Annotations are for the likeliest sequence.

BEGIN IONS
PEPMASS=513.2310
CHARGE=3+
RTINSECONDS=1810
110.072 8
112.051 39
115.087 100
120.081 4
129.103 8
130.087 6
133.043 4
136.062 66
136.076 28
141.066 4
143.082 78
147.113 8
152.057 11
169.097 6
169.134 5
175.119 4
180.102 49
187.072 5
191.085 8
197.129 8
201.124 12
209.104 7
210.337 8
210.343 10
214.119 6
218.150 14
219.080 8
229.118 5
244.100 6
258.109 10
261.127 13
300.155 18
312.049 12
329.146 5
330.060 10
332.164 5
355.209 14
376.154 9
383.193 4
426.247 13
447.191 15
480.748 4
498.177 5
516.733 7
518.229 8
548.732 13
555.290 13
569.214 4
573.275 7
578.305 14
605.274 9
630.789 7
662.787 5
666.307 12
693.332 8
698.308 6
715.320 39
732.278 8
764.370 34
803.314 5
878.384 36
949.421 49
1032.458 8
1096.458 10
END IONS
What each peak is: 115.087 a2, 143.082 b2, 949.421 y8, 715.320 y6, 878.384 y7, 136.076 immonium Y, 300.155 int ADL, 447.191 int ADLM[Oxidation], 355.209 y3, 218.150 y2, 555.290 y5, 548.732 y9^2, 261.127 int LM[Oxidation], 426.247 y4, 666.307 y12-CH4SO^2, 201.124 y2-NH3, 1096.458 y9, 258.109 int AAD, 605.274 y10^2, 376.154 int DLM[Oxidation], 219.080 int M[Oxidation]A, 1032.458 y9-CH4SO, 110.072 immonium H, 191.085 int M[Oxidation]A-CO, 129.103 y1-H2O, 147.113 y1, 516.733 y9-CH4SO^2, 630.789 y11-CH4SO^2, 209.104 int AH, 573.275 y10-CH4SO^2, 130.087 y1-NH3, 698.308 y12^2, 214.119 b3, 498.177 int C[Carbamidomethyl]EAH, 229.118 int DL, 187.072 int AD, 332.164 int LM[Oxidation]A, 662.787 y11^2, 329.146 b4, 133.043 immonium C(cam)
Call: AAADLM[Oxidation]AYC[Carbamidomethyl]EAHAK (near certain, 99%)
PTMs: oxidation on M6 and carbamidomethylation on C9
Monoisotopic mass: 1536.6701 Da
Precursor mass error: +0.7 ppm
Matched intensity: 66%
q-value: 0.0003
Protein match: Guanine nucleotide-binding protein G(I)/G(S)/G(O) subunit gamma-2 (Gng2, P63213)
Location: 33-46
Measured neutral mass: 1536.671 Da

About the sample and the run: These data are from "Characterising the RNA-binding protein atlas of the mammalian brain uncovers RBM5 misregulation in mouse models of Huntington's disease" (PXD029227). The biological material was derived from Mus musculus. Recorded for this sample: material: brain hemisphere dissociated cells; genotype: wild type (R6/2 littermate); treatment: UV cross-linked (254 nm); extract: oligo(dT) pull-down of RNA-bound peptides; method: Q Exactive HF, C18 nanoLC, DDA. Protease: trypsin. The fragmentation method was HCD.